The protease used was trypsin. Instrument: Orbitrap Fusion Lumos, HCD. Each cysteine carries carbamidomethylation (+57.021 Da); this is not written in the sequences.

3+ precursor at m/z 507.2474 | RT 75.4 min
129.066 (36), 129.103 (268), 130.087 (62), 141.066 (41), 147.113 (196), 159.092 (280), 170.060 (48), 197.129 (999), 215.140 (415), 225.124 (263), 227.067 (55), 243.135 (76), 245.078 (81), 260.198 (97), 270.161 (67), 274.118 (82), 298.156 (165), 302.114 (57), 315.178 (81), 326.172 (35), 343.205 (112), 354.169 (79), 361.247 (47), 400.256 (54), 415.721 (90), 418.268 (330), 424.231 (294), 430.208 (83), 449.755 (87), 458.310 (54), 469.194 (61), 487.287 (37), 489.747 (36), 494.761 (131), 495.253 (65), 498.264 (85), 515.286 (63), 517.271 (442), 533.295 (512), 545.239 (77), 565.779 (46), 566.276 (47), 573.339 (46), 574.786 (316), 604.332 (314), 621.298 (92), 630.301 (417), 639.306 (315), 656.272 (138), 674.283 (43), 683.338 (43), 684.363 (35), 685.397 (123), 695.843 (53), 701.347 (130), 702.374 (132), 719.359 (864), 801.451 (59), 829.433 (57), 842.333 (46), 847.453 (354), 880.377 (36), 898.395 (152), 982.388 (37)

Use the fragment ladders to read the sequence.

The precursor ion at m/z 507.2474 carries charge 3+, so its neutral mass is 1518.720 Da.

y ladder from the C-terminus, baseline water + proton = 19.018:
y1 147.113: +128.095 = K
y2 260.198: +113.085 = L/I
y3 361.247: +101.049 = T
y4 418.268: +57.021 = G
y5 533.295: +115.027 = possibly D
y6 604.332: +71.037 = A
y7 719.359: +115.027 = D
y8 847.453: +128.094 = K
Subtracting the last y ion from MH+: 672.27 = residues not identified by this step

So far the sequence reads <672.27>KDA<115.027>GTLK, with masses in place of the unread parts. Read L as L or I.

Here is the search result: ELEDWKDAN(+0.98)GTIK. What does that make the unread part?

- ELEDW: calculated 672.276, observed 672.27
- N(+0.98): calculated 115.027, observed 115.027
Peptide mass: 1518.720 Da (calculated).

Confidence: 99%
Fragment annotation: y1-H2O at 129.103, y1-NH3 at 130.087, y1 at 147.113, immonium W at 159.092, a2 at 215.140, b2-H2O at 225.124, ED-H2O internal at 227.067, b2 at 243.135, ED internal at 245.078, y2 at 260.198, DW-CO internal at 274.118, DW internal at 302.114, b3-H2O at 354.169, y3 at 361.247, y4-H2O at 400.256, y8-NH3++ at 415.721, y4 at 418.268, y8++ at 424.231, DWK internal at 430.208, b4-H2O at 469.194, y5-H2O at 515.286, y9++ at 517.271, y5 at 533.295, DWKD internal at 545.239, y10-H2O++ at 565.779, y10-NH3++ at 566.276, y10++ at 574.786, y6 at 604.332, y11-H2O++ at 630.301, y11++ at 639.306, y12++ at 695.843, y7-H2O at 701.347, y7 at 719.359, y8 at 847.453, b7-H2O at 898.395